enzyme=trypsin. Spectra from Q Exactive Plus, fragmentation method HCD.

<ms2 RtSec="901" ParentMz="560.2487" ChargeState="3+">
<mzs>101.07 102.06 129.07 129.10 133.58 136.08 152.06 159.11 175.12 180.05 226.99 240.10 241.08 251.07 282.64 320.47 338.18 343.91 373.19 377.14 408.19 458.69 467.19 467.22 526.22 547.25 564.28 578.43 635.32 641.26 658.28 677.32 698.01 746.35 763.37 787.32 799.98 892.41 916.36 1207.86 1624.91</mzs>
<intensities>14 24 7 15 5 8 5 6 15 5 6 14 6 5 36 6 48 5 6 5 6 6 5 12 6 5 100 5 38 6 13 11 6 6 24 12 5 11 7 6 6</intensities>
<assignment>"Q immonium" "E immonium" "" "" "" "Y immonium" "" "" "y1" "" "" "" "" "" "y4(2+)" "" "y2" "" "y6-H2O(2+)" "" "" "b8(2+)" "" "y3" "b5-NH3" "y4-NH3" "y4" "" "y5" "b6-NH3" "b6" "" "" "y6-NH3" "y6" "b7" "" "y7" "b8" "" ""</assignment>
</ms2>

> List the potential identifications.
* NGKDQDEEQAPEYR: confident